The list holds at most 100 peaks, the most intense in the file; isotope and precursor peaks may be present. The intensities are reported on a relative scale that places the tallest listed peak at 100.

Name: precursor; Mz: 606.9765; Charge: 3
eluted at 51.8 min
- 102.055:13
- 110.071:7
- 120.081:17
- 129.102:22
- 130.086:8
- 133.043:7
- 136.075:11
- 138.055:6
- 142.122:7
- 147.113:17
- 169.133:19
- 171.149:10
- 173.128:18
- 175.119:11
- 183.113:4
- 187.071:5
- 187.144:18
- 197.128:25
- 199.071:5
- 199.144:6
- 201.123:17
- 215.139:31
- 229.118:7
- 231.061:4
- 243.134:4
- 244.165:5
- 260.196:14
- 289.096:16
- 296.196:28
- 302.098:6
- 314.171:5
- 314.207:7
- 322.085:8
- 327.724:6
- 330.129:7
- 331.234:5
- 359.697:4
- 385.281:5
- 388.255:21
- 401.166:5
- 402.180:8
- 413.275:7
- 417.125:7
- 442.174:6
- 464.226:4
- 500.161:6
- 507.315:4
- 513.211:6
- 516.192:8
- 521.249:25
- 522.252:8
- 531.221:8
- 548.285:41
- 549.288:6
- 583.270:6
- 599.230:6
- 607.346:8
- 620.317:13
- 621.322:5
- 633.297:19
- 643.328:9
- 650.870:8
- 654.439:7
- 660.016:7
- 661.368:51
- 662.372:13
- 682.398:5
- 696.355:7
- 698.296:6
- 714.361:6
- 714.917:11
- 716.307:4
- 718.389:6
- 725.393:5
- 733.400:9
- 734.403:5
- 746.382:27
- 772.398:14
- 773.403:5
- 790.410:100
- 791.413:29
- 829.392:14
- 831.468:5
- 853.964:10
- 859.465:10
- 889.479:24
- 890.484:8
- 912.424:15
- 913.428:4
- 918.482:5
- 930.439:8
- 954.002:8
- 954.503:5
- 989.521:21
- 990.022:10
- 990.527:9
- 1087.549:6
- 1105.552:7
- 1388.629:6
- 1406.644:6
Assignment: ITVVDDADTVELC[Carbamidomethyl]GALK (99%)
Elemental formula: C77H131N19O29S
Theoretical neutral mass: 1817.9081 Da
Error: -0.2 ppm
Explained intensity: 64%
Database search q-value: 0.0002
Protein match: Glycerol-3-phosphate dehydrogenase 1-like protein (GPD1L, Q8N335)
Protein positions: 190-206
Observed mass: 1817.908 Da
Ion assignments: 102.055 = E immonium, 129.102 = y1-H2O, 130.086 = y1-NH3, 133.043 = C(cam) immonium, 147.113 = y1, 171.149 = int VV-CO, 173.128 = int TV-CO, 183.113 = int TV-H2O, 187.071 = int DA, 187.144 = a2, 197.128 = b2-H2O, 199.144 = int VV, 201.123 = int TV, 215.139 = b2, 229.118 = int VE, 231.061 = int DD, 243.134 = int EL, 260.196 = y2, 289.096 = int C[Carbamidomethyl]GA, 296.196 = b3-H2O, 302.098 = int DDA, 314.171 = int VVD, 314.207 = b3, 330.129 = int VDD, 331.234 = y3, 385.281 = a4, 388.255 = y4, 401.166 = int VDDA, 402.180 = int LC[Carbamidomethyl]GA, 413.275 = b4, 417.125 = int DDAD, 548.285 = y5, 549.288 = y5 iso1, 643.328 = b6, 661.368 = y6, 662.372 = y6 iso1, 696.355 = b7-H2O, 714.361 = b7, 772.398 = y7-H2O, 773.403 = y7-H2O iso1, 790.410 = y7, 791.413 = y7 iso1, 829.392 = b8, 889.479 = y8, 890.484 = y8 iso1, 912.424 = b9-H2O, 913.428 = b9-H2O iso1, 930.439 = b9, 1087.549 = y10-H2O, 1105.552 = y10, 1388.629 = y13-H2O, 1406.644 = y13

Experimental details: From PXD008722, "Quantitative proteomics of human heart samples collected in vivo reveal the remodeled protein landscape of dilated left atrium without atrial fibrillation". Species of origin: Homo sapiens. Sample conditions: material: right atrium biopsy; clinical group: mitral valve regurgitation; fraction: 3. Proteolytic enzyme: trypsin. Spectra were acquired by HCD fragmentation; the instrument was Q Exactive.